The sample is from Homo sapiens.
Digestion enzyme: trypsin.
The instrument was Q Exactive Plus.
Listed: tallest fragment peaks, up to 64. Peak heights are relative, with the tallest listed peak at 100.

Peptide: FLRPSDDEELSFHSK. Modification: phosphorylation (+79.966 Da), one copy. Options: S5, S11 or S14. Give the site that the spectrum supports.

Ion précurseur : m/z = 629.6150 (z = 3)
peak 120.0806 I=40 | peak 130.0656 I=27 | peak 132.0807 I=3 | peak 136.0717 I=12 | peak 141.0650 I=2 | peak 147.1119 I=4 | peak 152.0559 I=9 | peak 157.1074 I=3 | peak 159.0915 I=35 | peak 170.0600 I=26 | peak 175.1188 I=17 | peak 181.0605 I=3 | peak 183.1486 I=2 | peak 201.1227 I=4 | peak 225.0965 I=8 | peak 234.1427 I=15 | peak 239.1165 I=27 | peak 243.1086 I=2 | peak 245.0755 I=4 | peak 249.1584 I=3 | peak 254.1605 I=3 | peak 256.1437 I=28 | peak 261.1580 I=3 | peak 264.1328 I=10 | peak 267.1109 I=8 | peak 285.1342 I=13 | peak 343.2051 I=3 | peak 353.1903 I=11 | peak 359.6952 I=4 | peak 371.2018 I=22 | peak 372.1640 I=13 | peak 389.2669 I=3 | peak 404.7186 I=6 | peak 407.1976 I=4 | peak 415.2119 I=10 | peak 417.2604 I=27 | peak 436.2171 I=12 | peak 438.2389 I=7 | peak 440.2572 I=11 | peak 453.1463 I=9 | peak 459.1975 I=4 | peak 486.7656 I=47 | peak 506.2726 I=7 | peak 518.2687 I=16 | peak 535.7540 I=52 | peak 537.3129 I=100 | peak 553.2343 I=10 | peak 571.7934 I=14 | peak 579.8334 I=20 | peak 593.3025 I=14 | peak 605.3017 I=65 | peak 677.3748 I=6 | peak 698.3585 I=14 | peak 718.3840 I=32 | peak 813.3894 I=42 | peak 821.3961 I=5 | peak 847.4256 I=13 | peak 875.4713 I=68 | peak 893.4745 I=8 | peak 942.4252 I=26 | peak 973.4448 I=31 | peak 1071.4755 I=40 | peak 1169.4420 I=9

Site = S5; peptide = FLRPS[Phospho]DDEELSFHSK. The assignment to S5 agrees with y5 at 605.3017, y6 at 718.3840 and y7 at 847.4256, while the assignment to S11 does not. Putting the modification on S5 matches y3 at 371.2018, y5 at 605.3017 and y6 at 718.3840; putting it on S14 does not.

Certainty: 99%
Labelled peaks:
immonium F	120.0806
y1	147.1119
y2	234.1427
b2	261.1580
y3-H2O	353.1903
y6²⁺	359.6952
y3	371.2018
int(SFH)	372.1640
a3	389.2669
b7-H3PO4²⁺	407.1976
y7-H2O²⁺	415.2119
b3	417.2604
int(SFHS)	459.1975
y4	518.2687
y5	605.3017
b6-H3PO4	698.3585
y6	718.3840
b7-H3PO4	813.3894
y14-H3PO4²⁺	821.3961
y7	847.4256
b8-H3PO4	942.4252
b9-H3PO4	1071.4755
b9	1169.4420